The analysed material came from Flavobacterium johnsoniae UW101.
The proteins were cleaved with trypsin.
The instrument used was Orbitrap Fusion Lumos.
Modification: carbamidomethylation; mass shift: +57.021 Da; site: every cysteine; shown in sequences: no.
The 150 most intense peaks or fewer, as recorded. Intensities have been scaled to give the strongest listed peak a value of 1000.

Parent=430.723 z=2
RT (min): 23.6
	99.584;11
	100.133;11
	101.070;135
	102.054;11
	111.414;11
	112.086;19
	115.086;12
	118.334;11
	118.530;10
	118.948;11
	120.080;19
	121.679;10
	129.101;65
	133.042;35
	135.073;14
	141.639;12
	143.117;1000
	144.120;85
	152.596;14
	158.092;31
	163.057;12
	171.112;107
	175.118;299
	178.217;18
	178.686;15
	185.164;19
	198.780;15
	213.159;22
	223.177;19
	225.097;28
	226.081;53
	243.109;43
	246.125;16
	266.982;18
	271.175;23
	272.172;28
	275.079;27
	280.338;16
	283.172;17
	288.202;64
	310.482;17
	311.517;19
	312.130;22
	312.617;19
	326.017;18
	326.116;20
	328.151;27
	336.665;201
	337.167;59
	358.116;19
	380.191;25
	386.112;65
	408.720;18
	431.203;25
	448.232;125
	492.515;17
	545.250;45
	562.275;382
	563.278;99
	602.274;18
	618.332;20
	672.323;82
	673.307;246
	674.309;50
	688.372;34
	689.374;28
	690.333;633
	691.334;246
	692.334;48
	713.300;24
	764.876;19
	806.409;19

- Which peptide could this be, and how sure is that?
  GIQNCIR
Assignment confidence: 99%

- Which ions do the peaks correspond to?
  101.07 immonium Q | 112.09 immonium R-NH3 | 133.04 immonium C(cam) | 143.12 a2 | 144.12 a2+i | 158.09 y1-NH3 | 171.11 b2 | 175.12 y1 | 243.11 int. QN | 271.18 a3 | 275.08 int. NC | 288.20 y2 | 448.23 y3 | 545.25 y4-NH3 | 562.28 y4 | 563.28 y4+i | 673.31 y5-NH3 | 674.31 y5-NH3+i | 690.33 y5 | 691.33 y5+i | 692.33 y5+2i

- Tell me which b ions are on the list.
  b2.

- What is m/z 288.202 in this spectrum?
  The ion y2 gives the peak at m/z 288.202; it corresponds to the last 2 residues (IR), charge 1+.

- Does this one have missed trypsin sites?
  No missed sites.

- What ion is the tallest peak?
  Assignment for m/z 143.117: a2, i.e. the first 2 residues (GI), charge 1+, minus CO.